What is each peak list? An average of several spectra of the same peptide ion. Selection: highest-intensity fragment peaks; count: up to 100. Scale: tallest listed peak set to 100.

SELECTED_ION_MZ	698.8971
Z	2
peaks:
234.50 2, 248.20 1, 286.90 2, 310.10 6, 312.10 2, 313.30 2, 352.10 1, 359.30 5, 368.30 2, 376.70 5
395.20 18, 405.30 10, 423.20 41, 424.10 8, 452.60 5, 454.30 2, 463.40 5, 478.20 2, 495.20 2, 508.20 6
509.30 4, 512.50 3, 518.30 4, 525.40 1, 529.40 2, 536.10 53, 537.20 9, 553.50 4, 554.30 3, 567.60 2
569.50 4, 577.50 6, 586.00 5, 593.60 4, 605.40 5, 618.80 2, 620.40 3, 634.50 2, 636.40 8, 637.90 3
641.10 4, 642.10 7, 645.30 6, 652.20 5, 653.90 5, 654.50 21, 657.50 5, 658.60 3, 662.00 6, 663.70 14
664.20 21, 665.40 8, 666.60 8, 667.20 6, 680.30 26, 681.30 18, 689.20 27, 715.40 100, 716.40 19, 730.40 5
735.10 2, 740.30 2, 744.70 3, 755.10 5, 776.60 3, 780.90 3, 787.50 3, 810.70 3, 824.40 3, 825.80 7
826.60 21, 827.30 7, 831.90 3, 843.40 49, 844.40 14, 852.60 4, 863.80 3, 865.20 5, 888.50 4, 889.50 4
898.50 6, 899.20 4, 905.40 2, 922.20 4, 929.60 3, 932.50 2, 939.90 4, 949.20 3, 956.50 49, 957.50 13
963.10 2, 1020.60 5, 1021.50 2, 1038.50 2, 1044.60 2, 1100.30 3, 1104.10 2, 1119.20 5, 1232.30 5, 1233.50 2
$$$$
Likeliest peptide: EPTILQPC(cam)VVLK (confident, 99%)
Modified residues: carbamidomethylation on C8
Protein match: Glutamate synthase [NADH] (glt1, Q9C102)
Residues: 193-204
Taxon: Schizosaccharomyces pombe
Order taken from the database: E1-I4, P7-V9, V10-K12
Identified fragments: y3 = 359.30, y6 = 715.40, y7 = 843.40, y8 = 956.50, b9 = 1038.50, b3-H2O = 310.10, b4-H2O = 423.20, b5-H2O = 536.10, b6-H2O = 664.20, b9-H2O = 1020.60, b4-H2O 13C = 424.10, b5-H2O 13C = 537.20, y6 13C = 716.40, y7 13C = 844.40, y8 13C = 957.50

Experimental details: The sample was taken from Schizosaccharomyces pombe. Fragmentation was carried out by CID. Expect fragment mass errors of up to 0.5 m/z.